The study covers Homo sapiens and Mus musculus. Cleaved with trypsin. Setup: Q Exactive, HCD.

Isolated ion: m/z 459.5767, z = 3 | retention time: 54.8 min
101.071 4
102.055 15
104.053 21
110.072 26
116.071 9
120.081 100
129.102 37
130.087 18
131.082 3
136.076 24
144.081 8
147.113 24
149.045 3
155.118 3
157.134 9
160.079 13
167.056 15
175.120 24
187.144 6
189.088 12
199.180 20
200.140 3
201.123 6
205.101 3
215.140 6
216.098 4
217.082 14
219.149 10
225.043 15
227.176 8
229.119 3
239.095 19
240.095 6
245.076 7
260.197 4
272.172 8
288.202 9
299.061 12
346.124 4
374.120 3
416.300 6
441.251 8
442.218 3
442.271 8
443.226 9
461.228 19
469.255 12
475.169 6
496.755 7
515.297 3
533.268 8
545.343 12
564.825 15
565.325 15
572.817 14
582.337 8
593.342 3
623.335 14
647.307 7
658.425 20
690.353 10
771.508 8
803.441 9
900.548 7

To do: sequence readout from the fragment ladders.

The uncharged mass of the precursor at m/z 459.5767 (3+) is 1375.708 Da.

For the y series, read from the C-terminus and start from water plus a proton (19.018):
y1 175.120: +156.102 = R
y2 288.202: +113.082 = L/I
y3 416.300: +128.098 = K
y4 545.343: +129.043 = E
y5 658.425: +113.082 = L/I
y6 771.508: +113.083 = L/I
y7 900.548: +129.040 = E
Step from the final y ion to the whole peptide (MH+): 476.17 = residues not identified by this step

The steps fix [476.17]ELLEKLR, where a mass stands for residues that they leave open. L is written for L/I.

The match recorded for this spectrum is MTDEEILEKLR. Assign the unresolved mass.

- MTDE: calculated 476.158, observed 476.17
The peptide's calculated mass is 1375.702 Da.

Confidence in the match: 99%
Peak annotations:
y(1) 175.120
immonium M 104.053
y(5) 658.425
immonium E 102.055
y(10)++ 623.335
y(9)++ 572.817
y(4) 545.343
y(2) 288.202
y(6) 771.508
y(7)-NH3++ 442.271
y(7) 900.548
y(3) 416.300
a(2) 205.101
y(8)++ 515.297
y(3)-NH3++ 200.140